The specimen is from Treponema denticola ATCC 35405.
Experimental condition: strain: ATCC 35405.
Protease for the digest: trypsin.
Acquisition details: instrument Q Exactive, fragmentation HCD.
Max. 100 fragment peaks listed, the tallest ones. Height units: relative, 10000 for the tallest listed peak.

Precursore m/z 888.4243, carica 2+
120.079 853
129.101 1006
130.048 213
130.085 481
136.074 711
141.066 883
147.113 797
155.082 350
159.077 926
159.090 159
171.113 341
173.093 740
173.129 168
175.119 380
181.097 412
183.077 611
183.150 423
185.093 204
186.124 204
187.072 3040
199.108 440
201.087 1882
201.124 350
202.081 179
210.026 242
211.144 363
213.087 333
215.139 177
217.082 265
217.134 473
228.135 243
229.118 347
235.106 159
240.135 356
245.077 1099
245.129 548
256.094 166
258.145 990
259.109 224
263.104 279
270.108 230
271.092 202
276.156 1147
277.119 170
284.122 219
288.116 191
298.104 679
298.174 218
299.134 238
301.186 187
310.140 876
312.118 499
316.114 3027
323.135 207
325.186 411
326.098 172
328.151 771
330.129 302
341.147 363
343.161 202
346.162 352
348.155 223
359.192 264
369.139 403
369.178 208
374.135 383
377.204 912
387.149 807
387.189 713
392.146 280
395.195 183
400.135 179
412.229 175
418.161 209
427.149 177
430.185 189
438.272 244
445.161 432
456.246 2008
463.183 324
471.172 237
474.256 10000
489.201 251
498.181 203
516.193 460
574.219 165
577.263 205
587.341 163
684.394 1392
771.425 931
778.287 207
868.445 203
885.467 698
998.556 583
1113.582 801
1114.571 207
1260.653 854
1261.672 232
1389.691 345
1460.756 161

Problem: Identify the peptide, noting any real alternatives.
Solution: ADEAEFDLNSPIPTEK [99%]

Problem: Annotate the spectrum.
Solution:
  474.256 y4
  187.072 b2
  316.114 b3
  456.246 y4-H2O
  201.087 internal EA
  684.394 y6
  276.156 y2
  245.077 internal DE
  258.145 y2-H2O
  771.425 y7
  159.077 a2
  377.204 y3
  310.140 internal PTE-H2O
  1260.653 y11
  120.079 imm. F
  387.149 b4
  1113.582 y10
  147.113 y1
  328.151 internal PTE
  173.093 internal EA-CO
  885.467 y8
  298.104 b3-H2O
  183.077 internal EA-H2O
  998.556 y9
  312.118 internal EAE-H2O
  130.085 y1-NH3
  516.193 b5
  199.108 internal PT
  445.161 internal DEAE
  183.150 internal PI-CO
  181.097 internal PT-H2O
  369.139 b4-H2O
  374.135 internal EFD-H2O
  211.144 internal PI
  201.124 internal DL-CO
  229.118 internal DL
  1389.691 y12
  171.113 internal PT-CO
  463.183 internal AEFD
  330.129 internal EAE
  392.146 internal EFD
  263.104 internal FD
  217.082 internal DE-CO
  359.192 y3-H2O
  228.135 internal LN
  299.134 internal NSP
  259.109 internal EF-H2O
  348.155 internal AEF
  298.174 internal SPI
  778.287 b7
  185.093 internal SP
  498.181 b5-H2O
  868.445 y8-NH3
  343.161 internal DLN
  288.116 a3
  202.081 internal NS
  277.119 internal EF
  587.341 y5
  235.106 internal FD-CO